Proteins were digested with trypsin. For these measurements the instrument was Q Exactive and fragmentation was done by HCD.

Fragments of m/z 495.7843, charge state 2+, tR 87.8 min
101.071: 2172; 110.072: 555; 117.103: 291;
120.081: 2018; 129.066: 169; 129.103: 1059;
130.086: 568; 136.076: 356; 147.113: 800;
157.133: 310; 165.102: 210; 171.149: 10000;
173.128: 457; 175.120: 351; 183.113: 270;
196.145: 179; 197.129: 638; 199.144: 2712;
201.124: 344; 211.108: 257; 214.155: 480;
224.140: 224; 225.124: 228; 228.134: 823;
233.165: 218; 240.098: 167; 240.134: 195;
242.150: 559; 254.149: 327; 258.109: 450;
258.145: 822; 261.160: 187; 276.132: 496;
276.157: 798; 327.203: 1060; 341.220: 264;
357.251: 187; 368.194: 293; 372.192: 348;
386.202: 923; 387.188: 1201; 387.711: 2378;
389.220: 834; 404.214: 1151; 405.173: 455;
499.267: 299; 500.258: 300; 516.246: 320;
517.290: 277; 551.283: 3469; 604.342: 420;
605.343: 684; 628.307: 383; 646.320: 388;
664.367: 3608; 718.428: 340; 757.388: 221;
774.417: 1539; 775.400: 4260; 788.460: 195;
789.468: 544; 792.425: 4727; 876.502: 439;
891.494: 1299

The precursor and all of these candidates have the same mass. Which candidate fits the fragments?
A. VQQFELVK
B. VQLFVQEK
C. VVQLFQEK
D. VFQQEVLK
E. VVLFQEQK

Option C.

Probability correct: 0.99
Explained peaks: 101.071 imm(Q), 120.081 imm(F), 129.103 y1-H2O, 130.086 y1-NH3, 147.113 y1, 171.149 a2, 199.144 b2, 214.155 internal-QL-CO, 228.134 internal-VQ, 233.165 internal-LF-CO, 240.098 internal-QE-H2O, 242.150 internal-QL, 258.109 internal-QE, 258.145 y2-H2O, 261.160 internal-LF, 276.132 internal-FQ, 276.157 y2, 327.203 b3, 341.220 internal-VQL, 386.202 y3-H2O, 387.188 y3-NH3, 387.711 y6-H2O^2, 389.220 internal-QLF, 404.214 y3, 551.283 y4, 664.367 y5, 774.417 y6-H2O, 775.400 y6-NH3, 792.425 y6, 891.494 y7